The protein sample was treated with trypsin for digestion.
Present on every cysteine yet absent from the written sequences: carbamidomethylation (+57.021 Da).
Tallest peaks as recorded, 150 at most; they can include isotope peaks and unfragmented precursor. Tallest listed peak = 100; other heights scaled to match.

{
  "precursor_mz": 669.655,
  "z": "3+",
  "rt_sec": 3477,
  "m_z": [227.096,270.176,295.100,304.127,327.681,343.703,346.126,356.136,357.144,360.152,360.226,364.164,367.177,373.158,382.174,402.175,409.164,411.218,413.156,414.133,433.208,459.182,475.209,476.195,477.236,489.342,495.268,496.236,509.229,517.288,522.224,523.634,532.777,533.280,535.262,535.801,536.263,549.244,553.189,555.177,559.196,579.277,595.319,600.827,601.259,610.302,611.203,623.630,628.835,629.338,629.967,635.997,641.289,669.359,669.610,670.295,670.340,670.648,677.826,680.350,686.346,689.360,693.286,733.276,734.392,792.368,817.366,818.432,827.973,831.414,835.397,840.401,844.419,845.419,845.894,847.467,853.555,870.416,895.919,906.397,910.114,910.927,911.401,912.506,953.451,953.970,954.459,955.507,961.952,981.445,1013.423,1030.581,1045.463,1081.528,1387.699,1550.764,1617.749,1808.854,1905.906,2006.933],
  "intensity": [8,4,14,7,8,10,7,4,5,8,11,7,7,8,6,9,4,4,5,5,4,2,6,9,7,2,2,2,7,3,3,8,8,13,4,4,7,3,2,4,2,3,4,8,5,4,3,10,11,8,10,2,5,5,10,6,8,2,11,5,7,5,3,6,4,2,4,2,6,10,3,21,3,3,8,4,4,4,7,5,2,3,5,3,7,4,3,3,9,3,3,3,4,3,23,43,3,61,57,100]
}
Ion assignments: y5²⁺ at 343.703; y9²⁺ at 535.801; y11²⁺ at 628.835; y12 at 1387.699; y13 at 1550.764; y14²⁺ at 840.401; y15 at 1808.854; y16 at 1905.906; y16²⁺ at 953.451; y15-H2O²⁺ at 895.919; b6-H2O at 733.276; parent at 2006.933; int(EEYM) at 553.189; y11²⁺ iso1 at 629.338
Shortlist:
1. TPEEYMGEVIGDLNQRR: 99%
Mods: none
Elemental formula: C84H135N25O30S
Calculated mass: 2005.9527 Da
Precursor neutral mass: 2005.943 Da